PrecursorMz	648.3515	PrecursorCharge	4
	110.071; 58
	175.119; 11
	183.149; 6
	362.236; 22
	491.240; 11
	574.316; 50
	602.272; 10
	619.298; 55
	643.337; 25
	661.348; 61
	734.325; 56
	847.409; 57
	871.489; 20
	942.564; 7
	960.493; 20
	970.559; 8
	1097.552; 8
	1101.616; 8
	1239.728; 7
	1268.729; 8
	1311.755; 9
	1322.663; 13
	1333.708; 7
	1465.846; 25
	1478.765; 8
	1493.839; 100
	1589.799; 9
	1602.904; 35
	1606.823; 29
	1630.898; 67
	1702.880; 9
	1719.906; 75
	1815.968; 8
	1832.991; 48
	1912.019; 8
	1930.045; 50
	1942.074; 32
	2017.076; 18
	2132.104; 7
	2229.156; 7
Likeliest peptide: [TMTpro]-GPDSPLLQRPQHLIDQGQMR
Match confidence: high, 99%
Other contenders: -
Mods: a TMTpro tag on the N-terminus
Calculated mass: 2589.3770 Da
Precursor error: -0.1 ppm
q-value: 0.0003
Precursor neutral mass: 2589.377 Da
Order not fixed by the main ion series: P10-Q11, G17-M19
Fragment ions:
	110.071; 58 H immonium
	175.119; 11 y1
	183.149; 6 unassigned
	362.236; 22 b1
	491.240; 11 y4
	574.316; 50 b3
	602.272; 10 y5-NH3
	619.298; 55 y5
	643.337; 25 b4-H2O
	661.348; 61 b4
	734.325; 56 y6
	847.409; 57 y7
	871.489; 20 b6
	942.564; 7 unassigned
	960.493; 20 y8
	970.559; 8 unassigned
	1097.552; 8 y9
	1101.616; 8 unassigned
	1239.728; 7 unassigned
	1268.729; 8 b9
	1311.755; 9 unassigned
	1322.663; 13 y11
	1333.708; 7 unassigned
	1465.846; 25 a11
	1478.765; 8 y12
	1493.839; 100 b11
	1589.799; 9 y13-NH3
	1602.904; 35 a12
	1606.823; 29 y13
	1630.898; 67 b12
	1702.880; 9 y14-NH3
	1719.906; 75 y14
	1815.968; 8 y15-NH3
	1832.991; 48 y15
	1912.019; 8 y16-H2O
	1930.045; 50 y16
	1942.074; 32 unassigned
	2017.076; 18 y17
	2132.104; 7 y18
	2229.156; 7 y19

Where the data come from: Sample source (organism): Rattus norvegicus. Experimental condition: material: hippocampus; time: aged (70 weeks old at start); tmt mix: ethanol gavage and water gavage rats; fraction: 2. Proteins were subjected to digestion with trypsin. The mass spectrometer was Q Exactive HF.